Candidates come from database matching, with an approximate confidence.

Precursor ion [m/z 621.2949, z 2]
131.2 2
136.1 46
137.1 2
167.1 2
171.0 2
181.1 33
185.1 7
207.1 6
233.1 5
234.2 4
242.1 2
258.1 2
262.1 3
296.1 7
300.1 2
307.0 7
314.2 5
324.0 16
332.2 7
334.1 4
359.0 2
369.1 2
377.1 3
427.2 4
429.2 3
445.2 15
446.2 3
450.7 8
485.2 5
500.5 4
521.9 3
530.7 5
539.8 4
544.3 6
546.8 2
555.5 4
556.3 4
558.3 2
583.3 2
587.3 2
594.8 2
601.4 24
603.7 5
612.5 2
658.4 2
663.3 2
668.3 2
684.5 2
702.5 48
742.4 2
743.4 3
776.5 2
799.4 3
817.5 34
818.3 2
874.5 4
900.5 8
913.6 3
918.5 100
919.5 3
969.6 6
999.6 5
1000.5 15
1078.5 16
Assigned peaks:
y1+: 185.1
y2+: 332.2
y3+: 445.2
y4+: 544.3
y5+: 601.4
y6+: 702.5
y7+: 817.5
y8+: 918.5
y9+: 1078.5
y9++: 539.8
b2+: 324.0
y1-H2O+: 167.1
y2-H2O+: 314.2
y3-H2O+: 427.2
y7-H2O+: 799.4
y8-H2O+: 900.5
y8-H2O++: 450.7
a2+: 296.1
y3+ iso1: 446.2
y7+ iso1: 818.3
y8+ iso1: 919.5
Best hit: YC[+57.0215]TDTGVLFR[+10.0083]
Certainty: confident
Mods: carbamidomethylation on C2 and a heavy SILAC label on R10
Share of listed intensity explained: 59%
Bond coverage: 9 of 9
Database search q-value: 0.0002
Protein: Xaa-Pro dipeptidase (PEPD, P12955)
Protein positions: 57-66
Taxon: Homo sapiens
Precursor neutral mass: 1240.575 Da

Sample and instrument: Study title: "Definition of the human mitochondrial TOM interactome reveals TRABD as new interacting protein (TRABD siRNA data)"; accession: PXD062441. The sample material stems from Homo sapiens. Sample conditions: strain: HEK293 Flp-In T-REx; material: whole cell lysate; medium: SILAC DMEM high glucose with 10% dialyzed FBS; time: 72 h after siRNA transfection; silac mix: TRABD siRNA versus non-targeting siRNA. The proteins were cleaved with trypsin. The instrument was Orbitrap Ascend, and the fragmentation method was HCD. The fragment scans are low resolution (about ±0.5 m/z).